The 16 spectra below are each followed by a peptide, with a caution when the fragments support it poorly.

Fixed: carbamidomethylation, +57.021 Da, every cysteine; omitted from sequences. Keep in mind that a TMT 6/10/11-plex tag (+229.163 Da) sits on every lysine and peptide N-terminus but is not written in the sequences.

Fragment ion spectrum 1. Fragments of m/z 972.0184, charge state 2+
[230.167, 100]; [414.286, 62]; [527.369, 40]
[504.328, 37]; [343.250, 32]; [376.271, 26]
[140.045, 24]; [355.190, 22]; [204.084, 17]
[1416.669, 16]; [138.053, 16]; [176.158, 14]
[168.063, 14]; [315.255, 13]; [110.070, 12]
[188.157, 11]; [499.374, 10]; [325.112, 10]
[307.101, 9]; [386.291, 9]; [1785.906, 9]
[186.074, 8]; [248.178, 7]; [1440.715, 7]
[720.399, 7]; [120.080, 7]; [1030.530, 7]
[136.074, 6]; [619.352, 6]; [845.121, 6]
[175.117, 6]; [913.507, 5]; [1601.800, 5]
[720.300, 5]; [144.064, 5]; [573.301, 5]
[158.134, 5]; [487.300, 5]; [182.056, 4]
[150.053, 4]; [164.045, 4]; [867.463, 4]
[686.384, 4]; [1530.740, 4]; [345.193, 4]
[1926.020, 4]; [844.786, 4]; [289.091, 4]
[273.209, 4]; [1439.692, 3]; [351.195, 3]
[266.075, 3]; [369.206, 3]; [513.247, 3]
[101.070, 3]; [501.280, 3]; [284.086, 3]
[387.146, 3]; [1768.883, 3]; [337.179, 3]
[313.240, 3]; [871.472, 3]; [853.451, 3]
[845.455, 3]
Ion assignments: immonium Q 101.07 | immonium F 120.08 | immonium Y 136.07 | intact tag 230.17 | a1 315.26 | b1 343.25 | int. ALPS 369.21 | y1 376.27 | a2 386.29 | int. PSSD 387.15 | b2 414.29 | y2-NH3 487.30 | a3 499.37 | y2 504.33 | b3 527.37 | y3 619.35 | y4 720.40 | y5 867.46 | b7 913.51 | y6 1030.53 | y10 1416.67
Leading candidate: LALPSSDYFTDQK [probable]
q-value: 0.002
From protein: Activating signal cointegrator 1 complex subunit 3 (NEMVEDRAFT_v1g88887, A7RPC5)
Organism: Nematostella vectensis
Measured neutral mass: 1942.022 Da

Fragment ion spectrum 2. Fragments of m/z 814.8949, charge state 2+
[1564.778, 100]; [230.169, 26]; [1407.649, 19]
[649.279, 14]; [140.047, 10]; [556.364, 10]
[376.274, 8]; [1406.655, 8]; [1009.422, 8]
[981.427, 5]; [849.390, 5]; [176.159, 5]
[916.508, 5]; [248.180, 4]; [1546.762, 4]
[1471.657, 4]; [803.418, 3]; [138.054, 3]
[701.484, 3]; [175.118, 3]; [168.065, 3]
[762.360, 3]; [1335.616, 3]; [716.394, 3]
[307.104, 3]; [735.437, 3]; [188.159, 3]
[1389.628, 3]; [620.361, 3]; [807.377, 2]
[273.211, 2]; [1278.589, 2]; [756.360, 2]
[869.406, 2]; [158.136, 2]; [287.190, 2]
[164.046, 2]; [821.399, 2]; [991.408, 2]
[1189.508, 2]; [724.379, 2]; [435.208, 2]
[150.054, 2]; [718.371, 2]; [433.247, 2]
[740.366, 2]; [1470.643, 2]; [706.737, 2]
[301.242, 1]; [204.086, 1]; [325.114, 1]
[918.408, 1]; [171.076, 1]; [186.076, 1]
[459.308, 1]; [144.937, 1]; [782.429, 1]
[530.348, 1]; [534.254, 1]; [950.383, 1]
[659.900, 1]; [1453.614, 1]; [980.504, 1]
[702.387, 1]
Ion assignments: nothing assigned
Leading candidate: unidentified
Measured neutral mass: 1627.775 Da

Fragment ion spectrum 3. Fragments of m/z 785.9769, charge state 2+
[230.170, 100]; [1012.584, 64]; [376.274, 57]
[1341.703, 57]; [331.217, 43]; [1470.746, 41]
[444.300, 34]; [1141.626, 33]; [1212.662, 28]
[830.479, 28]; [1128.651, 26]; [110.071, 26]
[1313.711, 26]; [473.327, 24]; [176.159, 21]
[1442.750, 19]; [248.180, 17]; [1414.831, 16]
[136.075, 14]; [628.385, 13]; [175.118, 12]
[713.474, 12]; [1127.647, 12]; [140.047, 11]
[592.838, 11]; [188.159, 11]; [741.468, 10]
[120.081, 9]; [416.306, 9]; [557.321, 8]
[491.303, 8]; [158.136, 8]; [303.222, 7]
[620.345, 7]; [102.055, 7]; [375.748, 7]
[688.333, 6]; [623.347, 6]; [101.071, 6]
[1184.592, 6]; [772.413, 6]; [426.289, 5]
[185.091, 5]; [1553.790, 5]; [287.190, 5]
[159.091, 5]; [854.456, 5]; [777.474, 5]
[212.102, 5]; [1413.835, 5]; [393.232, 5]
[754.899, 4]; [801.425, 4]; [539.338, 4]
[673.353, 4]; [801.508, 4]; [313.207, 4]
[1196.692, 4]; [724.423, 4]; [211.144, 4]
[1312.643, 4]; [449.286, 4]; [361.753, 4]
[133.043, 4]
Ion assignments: nothing assigned
Leading candidate: no confident match
Measured neutral mass: 1569.939 Da

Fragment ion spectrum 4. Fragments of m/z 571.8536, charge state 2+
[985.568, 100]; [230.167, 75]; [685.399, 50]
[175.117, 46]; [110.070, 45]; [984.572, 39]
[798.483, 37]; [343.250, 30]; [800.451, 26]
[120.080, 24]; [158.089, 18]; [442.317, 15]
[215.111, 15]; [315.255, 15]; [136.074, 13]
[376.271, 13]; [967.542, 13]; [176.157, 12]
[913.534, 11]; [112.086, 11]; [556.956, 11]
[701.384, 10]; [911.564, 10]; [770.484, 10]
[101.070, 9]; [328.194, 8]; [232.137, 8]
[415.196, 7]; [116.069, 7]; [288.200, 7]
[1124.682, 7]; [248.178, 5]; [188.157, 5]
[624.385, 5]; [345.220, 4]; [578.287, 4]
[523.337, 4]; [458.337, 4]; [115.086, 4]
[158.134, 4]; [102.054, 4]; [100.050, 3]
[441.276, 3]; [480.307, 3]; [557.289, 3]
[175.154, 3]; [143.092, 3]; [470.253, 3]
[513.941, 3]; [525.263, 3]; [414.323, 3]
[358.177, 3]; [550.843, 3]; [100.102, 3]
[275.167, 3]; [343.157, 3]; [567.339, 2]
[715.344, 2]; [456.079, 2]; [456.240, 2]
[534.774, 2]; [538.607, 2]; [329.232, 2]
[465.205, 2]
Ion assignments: immonium E 102.05 | immonium R-NH3 112.09 | y1-NH3 158.09 | y1 175.12 | y2-NH3 215.11 | intact tag 230.17 | y2 232.14 | a1 315.26 | y3-NH3 328.19 | int. VEN 343.16 | b1 343.25 | y3 345.22 | a2 414.32 | y4-NH3 441.28 | b2 442.32 | int. VENL 456.24 | int. ENLL 470.25 | b4 685.40 | y6 701.38 | a5 770.48 | b5 798.48 | y7 800.45 | b6 911.56
Leading candidate: LVENLLGR [probable]
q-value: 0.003
Measured neutral mass: 1141.693 Da

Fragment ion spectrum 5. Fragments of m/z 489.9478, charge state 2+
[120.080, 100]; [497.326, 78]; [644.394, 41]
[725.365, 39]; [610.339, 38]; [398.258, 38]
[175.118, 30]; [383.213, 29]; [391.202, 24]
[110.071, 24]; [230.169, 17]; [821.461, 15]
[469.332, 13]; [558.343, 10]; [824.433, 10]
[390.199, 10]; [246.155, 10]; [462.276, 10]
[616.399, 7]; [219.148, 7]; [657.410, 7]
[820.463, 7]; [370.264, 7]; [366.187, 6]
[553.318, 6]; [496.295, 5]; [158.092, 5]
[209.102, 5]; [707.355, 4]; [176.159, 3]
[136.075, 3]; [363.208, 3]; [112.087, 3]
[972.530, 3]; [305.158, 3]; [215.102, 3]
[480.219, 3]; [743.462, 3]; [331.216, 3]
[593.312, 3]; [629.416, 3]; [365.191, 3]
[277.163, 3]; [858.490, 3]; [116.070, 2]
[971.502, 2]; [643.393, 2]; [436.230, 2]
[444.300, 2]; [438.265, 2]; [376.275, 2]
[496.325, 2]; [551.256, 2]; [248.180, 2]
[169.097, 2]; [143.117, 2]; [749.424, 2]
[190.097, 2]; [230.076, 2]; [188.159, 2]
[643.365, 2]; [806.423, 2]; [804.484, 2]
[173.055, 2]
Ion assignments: nothing assigned
Leading candidate: unidentified
Measured neutral mass: 977.881 Da

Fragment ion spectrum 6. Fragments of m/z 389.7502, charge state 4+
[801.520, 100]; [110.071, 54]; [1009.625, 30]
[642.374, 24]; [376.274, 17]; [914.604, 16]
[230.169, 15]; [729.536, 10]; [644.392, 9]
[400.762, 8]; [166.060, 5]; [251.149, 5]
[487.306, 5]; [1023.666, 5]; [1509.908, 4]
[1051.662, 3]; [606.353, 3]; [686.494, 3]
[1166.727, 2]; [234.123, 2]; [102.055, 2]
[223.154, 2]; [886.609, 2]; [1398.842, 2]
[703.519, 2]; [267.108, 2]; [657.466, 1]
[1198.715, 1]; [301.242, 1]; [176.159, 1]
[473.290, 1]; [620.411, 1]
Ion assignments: immonium E 102.06 | immonium H 110.07 | int. IH-CO 223.15 | intact tag 230.17 | int. IH 251.15 | int. HE 267.11 | a1 301.24 | y1 376.27 | int. KD 473.29 | y2-H2O 487.31 | y3 642.37 | b2 686.49 | b3 801.52 | a4 886.61 | b4 914.60 | a5 1023.67 | b5 1051.66
Leading candidate: VKDIHEK [probable]
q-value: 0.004
From protein: Vitellogenin (NEMVEDRAFT_v1g205229, A7S177)
Organism: Nematostella vectensis
Measured neutral mass: 1554.972 Da

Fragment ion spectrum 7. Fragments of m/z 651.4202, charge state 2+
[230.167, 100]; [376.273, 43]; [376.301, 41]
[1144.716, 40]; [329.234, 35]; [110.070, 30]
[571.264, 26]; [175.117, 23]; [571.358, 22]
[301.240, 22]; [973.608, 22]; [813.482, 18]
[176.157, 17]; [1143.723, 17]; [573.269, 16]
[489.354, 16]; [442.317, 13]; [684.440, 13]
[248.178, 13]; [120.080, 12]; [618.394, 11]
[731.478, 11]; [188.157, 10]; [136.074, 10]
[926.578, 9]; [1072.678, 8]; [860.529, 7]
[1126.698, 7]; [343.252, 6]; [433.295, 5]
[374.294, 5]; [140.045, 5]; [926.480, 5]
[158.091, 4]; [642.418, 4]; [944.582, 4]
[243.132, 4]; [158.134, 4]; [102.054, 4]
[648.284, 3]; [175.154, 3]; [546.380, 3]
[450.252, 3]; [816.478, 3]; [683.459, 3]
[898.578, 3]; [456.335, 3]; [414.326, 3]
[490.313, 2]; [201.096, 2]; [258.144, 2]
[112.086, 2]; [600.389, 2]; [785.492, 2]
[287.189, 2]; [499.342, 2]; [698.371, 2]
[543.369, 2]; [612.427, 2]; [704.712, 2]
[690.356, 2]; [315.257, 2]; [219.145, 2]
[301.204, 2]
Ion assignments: immonium E 102.05 | intact tag 230.17 | a1 301.24 | b1 329.23 | y1 376.27 | a2 414.33 | b2 442.32 | y2 489.35 | a3 543.37 | b3 571.36 | y3-H2O 600.39 | y3 618.39 | p-H2O++ 642.42 | b4 684.44 | y4 731.48 | a5 785.49 | b5 813.48 | y6 973.61
Leading candidate: VIELELK [probable]
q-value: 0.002
From protein: Mitochondrial ribosome-associated GTPase 2 (NEMVEDRAFT_v1g239892, A7RQ12)
Organism: Nematostella vectensis
Measured neutral mass: 1300.826 Da

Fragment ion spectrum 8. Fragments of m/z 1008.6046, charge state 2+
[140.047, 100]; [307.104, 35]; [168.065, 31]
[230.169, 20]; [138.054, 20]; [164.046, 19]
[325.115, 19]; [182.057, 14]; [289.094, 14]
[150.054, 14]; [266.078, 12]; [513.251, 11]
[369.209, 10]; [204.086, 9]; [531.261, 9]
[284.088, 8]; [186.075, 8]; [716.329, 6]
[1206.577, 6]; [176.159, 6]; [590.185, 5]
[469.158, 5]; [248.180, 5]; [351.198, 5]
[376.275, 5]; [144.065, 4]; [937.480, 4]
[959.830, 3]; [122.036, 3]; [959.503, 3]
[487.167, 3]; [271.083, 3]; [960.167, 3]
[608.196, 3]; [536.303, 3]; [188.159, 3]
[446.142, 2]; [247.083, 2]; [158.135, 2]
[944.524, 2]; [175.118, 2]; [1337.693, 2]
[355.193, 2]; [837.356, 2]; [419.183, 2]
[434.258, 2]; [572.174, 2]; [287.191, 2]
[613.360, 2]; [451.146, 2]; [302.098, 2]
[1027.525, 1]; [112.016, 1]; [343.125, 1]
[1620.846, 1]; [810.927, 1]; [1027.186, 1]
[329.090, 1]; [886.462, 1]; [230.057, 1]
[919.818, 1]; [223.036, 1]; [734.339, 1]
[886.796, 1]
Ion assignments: nothing assigned
Leading candidate: unassigned
Measured neutral mass: 2015.195 Da

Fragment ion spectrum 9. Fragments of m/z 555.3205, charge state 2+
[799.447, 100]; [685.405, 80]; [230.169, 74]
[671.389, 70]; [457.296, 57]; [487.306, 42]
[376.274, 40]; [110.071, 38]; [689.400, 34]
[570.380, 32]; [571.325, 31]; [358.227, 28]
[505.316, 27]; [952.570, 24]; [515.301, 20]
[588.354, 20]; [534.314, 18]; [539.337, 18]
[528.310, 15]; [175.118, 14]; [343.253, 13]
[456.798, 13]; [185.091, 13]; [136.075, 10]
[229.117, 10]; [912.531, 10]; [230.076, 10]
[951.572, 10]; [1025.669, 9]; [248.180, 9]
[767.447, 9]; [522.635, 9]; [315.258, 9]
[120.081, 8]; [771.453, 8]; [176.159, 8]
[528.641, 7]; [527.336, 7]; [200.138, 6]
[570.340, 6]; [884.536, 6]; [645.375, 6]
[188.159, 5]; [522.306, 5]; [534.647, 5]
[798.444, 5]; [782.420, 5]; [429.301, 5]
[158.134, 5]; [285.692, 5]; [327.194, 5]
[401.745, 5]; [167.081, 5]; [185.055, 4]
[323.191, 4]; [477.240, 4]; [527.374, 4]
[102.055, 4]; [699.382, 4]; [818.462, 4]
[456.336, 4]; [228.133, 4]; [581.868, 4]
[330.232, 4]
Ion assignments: nothing assigned
Leading candidate: not identified
Measured neutral mass: 1108.626 Da

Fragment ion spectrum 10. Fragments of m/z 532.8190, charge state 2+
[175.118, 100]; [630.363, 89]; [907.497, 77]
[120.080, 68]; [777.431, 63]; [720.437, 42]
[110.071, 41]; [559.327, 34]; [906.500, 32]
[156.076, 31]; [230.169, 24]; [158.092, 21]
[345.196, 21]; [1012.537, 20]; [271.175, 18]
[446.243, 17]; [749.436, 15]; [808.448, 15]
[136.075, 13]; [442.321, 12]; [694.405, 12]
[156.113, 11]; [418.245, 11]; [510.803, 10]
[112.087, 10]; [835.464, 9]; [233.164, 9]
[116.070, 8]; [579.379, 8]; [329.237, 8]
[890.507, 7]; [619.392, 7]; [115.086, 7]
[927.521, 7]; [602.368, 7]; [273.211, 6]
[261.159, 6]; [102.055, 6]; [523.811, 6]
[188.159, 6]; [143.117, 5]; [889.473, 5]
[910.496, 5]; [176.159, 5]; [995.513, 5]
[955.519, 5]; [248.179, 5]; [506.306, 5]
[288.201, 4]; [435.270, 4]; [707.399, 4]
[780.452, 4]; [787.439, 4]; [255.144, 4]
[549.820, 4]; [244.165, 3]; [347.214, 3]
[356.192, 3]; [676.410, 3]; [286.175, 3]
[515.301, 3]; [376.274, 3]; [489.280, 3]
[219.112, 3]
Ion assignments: immonium R-NH3 112.09 | immonium F 120.08 | y1-NH3 158.09 | y1 175.12 | int. AF 219.11 | intact tag 230.17 | int. FL-CO 233.16 | int. FL 261.16 | y2-NH3 271.18 | int. TLA 286.18 | y2 288.20 | b1 345.20 | a2 418.25 | y3 435.27 | b2 446.24 | y4-NH3 489.28 | y4 506.31 | p-H2O++ 523.81 | b3 559.33 | y5-NH3 602.37 | y5 619.39 | b4 630.36 | y6 720.44 | a5 749.44 | b5 777.43 | b6 890.51
Leading candidate: DTLAFLR [probable]
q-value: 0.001
From protein: non-specific serine/threonine protein kinase (NEMVEDRAFT_v1g135193, A7SWE1)
Organism: Nematostella vectensis
Measured neutral mass: 1063.623 Da

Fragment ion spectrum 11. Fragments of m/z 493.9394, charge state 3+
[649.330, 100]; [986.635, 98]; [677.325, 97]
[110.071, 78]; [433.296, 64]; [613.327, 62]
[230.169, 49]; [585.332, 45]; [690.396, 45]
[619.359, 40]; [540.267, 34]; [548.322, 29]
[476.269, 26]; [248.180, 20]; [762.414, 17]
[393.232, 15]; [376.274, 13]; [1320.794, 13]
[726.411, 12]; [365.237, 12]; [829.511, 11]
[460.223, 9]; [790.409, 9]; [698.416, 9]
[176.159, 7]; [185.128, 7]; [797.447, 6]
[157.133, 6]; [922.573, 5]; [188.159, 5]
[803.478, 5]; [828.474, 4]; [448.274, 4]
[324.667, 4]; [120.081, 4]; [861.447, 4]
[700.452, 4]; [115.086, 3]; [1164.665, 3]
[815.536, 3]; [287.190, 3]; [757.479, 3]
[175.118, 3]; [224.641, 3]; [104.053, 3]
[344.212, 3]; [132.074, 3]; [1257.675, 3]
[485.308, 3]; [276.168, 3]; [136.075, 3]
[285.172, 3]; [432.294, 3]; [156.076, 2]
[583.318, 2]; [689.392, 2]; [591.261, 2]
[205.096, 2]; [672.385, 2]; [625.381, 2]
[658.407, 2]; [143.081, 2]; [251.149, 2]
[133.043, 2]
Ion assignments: immonium M 104.05 | immonium H 110.07 | int. AA-CO 115.09 | immonium Y 136.08 | int. AA 143.08 | int. LA-CO 157.13 | int. LA 185.13 | intact tag 230.17 | int. HL 251.15 | a1 365.24 | y1 376.27 | b1 393.23 | y2 433.30 | b2-CH4SO 476.27 | b2 540.27 | y3 548.32 | b3-CH4SO 613.33 | y4 619.36 | a3 649.33 | y5-H2O 672.39 | b3 677.33 | y5 690.40 | b4-CH4SO 726.41 | a4 762.41 | b4 790.41 | b5-CH4SO 797.45 | y6 803.48 | b5 861.45
Leading candidate: YM(ox)HLAADGK [confident]
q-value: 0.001
From protein: Uncharacterized protein (NEMVEDRAFT_v1g2028, A7SZ34)
Organism: Nematostella vectensis
Measured neutral mass: 1478.796 Da

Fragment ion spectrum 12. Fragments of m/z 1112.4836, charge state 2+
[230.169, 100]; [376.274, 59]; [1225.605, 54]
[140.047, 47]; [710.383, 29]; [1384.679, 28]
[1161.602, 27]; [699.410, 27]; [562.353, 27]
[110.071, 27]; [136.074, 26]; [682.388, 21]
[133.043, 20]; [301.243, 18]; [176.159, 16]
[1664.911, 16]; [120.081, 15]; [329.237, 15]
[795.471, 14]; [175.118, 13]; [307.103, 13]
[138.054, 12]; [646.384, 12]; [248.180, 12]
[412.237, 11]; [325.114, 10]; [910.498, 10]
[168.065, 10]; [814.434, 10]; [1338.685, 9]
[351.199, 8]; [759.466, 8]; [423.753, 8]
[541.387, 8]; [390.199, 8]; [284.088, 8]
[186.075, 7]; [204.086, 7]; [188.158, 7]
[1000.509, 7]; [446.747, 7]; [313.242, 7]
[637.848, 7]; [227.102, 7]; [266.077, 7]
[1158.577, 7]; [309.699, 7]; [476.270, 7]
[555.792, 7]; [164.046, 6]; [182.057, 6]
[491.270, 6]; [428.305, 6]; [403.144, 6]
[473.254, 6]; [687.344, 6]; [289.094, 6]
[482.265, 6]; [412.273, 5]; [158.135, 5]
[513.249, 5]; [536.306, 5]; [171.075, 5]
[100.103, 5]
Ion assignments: nothing assigned
Leading candidate: no confident match
Measured neutral mass: 2222.953 Da

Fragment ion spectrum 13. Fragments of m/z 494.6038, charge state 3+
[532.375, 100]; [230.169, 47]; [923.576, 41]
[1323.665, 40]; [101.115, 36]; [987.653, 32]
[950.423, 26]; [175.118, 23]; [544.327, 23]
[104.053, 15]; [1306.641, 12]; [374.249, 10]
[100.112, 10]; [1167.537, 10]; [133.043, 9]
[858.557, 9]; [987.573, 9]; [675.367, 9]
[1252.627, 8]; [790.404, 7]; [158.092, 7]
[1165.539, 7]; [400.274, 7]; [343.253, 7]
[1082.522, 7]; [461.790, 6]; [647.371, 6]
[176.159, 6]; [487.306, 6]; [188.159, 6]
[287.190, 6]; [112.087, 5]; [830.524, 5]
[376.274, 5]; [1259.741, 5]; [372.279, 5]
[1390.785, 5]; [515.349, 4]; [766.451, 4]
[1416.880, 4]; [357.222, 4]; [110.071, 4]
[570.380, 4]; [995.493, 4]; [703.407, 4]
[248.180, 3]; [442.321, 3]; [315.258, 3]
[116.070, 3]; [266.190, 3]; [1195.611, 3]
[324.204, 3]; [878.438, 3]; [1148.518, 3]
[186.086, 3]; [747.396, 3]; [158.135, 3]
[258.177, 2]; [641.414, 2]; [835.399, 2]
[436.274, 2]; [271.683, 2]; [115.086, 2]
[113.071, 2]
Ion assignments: nothing assigned
Leading candidate: not identified
Measured neutral mass: 1480.790 Da

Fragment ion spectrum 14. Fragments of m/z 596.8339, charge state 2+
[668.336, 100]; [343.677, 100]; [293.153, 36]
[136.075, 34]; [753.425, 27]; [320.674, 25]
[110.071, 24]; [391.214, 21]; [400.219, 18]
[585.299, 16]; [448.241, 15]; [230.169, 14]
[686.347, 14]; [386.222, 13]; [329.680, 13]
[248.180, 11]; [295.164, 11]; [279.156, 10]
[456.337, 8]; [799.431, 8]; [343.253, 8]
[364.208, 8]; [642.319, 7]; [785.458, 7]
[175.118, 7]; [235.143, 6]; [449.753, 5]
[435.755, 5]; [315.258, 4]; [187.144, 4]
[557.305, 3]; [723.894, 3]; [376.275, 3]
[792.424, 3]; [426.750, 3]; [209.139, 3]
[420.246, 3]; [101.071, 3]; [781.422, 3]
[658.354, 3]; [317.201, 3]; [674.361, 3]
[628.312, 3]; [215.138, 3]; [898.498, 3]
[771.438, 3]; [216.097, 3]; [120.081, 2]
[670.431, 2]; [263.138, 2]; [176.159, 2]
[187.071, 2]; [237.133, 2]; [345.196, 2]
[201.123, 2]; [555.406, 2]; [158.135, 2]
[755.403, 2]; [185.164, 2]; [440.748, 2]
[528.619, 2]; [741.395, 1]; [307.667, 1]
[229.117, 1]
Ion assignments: nothing assigned
Leading candidate: no peptide assigned
Measured neutral mass: 1191.653 Da

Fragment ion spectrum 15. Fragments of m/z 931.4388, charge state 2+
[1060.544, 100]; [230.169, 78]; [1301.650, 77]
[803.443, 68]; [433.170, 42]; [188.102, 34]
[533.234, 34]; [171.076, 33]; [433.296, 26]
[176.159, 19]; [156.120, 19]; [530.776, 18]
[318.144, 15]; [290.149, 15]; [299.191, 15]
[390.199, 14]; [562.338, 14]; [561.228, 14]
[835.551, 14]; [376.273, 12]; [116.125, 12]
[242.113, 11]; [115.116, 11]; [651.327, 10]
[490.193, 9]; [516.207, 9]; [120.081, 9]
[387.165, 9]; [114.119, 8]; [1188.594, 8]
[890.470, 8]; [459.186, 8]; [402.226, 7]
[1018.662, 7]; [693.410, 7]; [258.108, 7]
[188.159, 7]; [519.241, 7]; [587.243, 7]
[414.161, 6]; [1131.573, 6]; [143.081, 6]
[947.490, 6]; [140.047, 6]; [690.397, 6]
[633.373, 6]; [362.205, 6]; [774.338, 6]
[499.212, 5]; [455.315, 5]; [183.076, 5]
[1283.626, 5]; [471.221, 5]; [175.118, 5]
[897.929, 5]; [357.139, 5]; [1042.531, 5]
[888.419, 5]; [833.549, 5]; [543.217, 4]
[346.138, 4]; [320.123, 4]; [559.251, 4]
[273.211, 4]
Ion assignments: nothing assigned
Leading candidate: no reliable match
Measured neutral mass: 1860.863 Da

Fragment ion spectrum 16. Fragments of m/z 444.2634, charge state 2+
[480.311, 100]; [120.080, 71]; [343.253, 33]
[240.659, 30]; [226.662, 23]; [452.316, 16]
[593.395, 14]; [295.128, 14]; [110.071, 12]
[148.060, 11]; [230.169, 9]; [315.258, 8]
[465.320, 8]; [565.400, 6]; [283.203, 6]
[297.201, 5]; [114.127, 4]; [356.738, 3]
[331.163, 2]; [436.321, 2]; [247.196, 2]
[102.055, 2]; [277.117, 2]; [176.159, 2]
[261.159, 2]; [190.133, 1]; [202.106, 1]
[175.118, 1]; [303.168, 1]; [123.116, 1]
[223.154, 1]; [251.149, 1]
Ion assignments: nothing assigned
Leading candidate: no reliable match
Measured neutral mass: 886.512 Da

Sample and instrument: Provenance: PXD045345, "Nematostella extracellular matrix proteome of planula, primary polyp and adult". Derived from Nematostella vectensis. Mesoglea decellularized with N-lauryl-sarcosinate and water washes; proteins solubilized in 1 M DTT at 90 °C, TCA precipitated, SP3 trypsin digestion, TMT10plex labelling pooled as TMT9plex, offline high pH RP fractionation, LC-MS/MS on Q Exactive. Peptides were generated by digestion with trypsin. Tandem mass spectra were obtained on Q Exactive.